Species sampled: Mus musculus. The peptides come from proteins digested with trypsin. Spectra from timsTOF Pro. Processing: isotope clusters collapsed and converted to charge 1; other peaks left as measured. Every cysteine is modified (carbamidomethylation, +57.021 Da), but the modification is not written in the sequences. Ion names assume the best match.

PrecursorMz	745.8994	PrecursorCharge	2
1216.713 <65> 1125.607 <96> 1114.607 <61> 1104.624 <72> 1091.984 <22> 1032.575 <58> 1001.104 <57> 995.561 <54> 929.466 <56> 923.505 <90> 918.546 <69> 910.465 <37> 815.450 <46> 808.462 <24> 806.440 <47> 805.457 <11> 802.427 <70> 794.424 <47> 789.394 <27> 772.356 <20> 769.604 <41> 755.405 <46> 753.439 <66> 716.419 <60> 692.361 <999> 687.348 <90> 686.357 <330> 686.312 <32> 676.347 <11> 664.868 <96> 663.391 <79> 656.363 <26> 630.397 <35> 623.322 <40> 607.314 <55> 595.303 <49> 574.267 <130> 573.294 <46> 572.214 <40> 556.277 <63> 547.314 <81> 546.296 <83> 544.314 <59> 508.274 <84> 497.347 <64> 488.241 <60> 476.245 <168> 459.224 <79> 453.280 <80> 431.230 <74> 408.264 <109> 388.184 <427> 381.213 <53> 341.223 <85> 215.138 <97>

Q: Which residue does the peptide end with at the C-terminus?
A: K (lysine).

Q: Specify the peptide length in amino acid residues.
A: It contains 13 residues.

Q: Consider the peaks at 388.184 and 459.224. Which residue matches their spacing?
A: Between the peaks lies a gap of 71.040, matching alanine (A), for which the residue mass is 71.037.

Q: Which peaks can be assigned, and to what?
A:
508.27: y4
595.30: y5 +S
692.36: y6 +P
805.46: y7 +L
918.55: y8 +L
1032.58: y9 +N
1216.71: y11 +LA
388.18: b3 +(-17.03)-QYL
459.22: b4 +A
686.36: b6 +NL
431.23: a4

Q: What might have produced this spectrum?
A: (-17.03)-QYLANLLPSVFDK (99%)

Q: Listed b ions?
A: b3, b4 and b6.

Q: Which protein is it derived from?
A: Radial spoke head protein 3 homolog A (Rsph3a, Q3UFY4), residues 387 to 399 (shared; other genes: 1).

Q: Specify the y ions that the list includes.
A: y4, y5, y6, y7, y8, y9 and y11.

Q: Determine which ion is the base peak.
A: The peak at m/z 692.361 belongs to y6, i.e. the last 6 residues (PSVFDK), charge 1+.